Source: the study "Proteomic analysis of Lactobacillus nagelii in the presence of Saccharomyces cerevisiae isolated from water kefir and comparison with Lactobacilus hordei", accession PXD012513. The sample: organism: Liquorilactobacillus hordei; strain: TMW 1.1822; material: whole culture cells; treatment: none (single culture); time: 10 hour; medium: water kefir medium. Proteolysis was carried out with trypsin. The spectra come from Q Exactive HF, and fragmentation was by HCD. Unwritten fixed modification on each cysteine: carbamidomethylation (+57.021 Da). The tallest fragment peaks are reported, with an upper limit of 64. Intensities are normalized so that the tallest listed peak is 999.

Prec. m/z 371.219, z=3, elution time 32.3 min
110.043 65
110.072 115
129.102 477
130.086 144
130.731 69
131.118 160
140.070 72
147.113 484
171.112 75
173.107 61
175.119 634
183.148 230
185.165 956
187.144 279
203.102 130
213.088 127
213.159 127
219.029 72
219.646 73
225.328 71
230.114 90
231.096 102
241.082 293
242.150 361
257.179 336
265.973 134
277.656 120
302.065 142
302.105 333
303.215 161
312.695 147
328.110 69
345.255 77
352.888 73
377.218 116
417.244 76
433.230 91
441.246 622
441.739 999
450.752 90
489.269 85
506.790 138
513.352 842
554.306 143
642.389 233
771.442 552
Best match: VLQEEPIKR
Posterior probability: 99%
Also possible: none
Modified residues: none | Elemental formula: C49H86N14O15 | Calculated mass: 1110.6397 Da | Share of listed intensity explained: 57% | Backbone bonds with an ion: 7 of 8 | Taxon: Liquorilactobacillus hordei | Neutral mass: 1110.635 Da | Order not fixed by the main ion series: P6-I7
Ions assigned:
110.043 65 ?
110.072 115 ?
129.102 477 ?
130.086 144 ?
130.731 69 ?
131.118 160 ?
140.070 72 ?
147.113 484 ?
171.112 75 ?
173.107 61 ?
175.119 634 y1
183.148 230 ?
185.165 956 a2
187.144 279 ?
203.102 130 ?
213.088 127 ?
213.159 127 b2
219.029 72 ?
219.646 73 ?
225.328 71 ?
230.114 90 ?
231.096 102 ?
241.082 293 ?
242.150 361 internal LQ
257.179 336 y4++
265.973 134 ?
277.656 120 ?
302.065 142 ?
302.105 333 ?
303.215 161 y2
312.695 147 y5-H2O++
328.110 69 ?
345.255 77 ?
352.888 73 ?
377.218 116 y6-H2O++
417.244 76 ?
433.230 91 ?
441.246 622 y7-H2O++
441.739 999 y7-NH3++
450.752 90 ?
489.269 85 ?
506.790 138 y8++
513.352 842 y4
554.306 143 ?
642.389 233 y5
771.442 552 y6